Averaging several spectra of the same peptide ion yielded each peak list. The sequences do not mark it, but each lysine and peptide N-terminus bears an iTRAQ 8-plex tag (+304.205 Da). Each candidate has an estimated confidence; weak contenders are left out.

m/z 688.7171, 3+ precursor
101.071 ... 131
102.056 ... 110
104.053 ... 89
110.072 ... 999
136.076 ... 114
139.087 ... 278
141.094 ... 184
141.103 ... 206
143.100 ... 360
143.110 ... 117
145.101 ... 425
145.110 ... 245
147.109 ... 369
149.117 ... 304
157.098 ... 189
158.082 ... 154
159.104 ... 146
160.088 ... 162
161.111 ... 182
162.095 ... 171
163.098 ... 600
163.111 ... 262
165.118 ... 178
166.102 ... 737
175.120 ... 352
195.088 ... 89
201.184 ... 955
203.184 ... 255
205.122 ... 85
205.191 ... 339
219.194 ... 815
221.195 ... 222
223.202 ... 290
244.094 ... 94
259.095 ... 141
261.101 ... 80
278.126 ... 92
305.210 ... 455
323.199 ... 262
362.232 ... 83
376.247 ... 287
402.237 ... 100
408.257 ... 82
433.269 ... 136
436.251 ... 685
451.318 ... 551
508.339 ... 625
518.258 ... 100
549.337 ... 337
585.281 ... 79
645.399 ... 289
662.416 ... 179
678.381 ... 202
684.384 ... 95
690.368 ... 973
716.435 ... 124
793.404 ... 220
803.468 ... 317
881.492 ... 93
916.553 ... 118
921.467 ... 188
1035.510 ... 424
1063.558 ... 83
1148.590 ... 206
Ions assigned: imm(H) (110.072), b1 (436.251), y2 (508.339), y1 (451.318), cleaved tag (305.210), b6 (1035.510), b2 (549.337), y5 (803.468), y3 (645.399), y3²⁺ (323.199), b4 (793.404), b7 (1148.590), b3 (678.381), b5 (921.467), imm(Q) (101.071), y4 (716.435), y6 (916.553), imm(E) (102.056), y5²⁺ (402.237), imm(M) (104.053), a1 (408.257)
Interpretation: MLEDQNLISAHGK (prob. 99%)
PTMs: only the fixed ones
Chemical formula: C75[13C]14H150N24[15N]2O27S
Monoisotopic mass: 2063.1295 Da
Intensity explained: 37%
Bonds covered: 12 of 12
Source protein: DNA-binding transcriptional dual regulator CRP (crp, P0ACJ8)
Protein positions: 190-202
Organism: Escherichia coli
Stretches of unproven order: none

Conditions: Sample species: Escherichia coli. Fragmentation mode: HCD.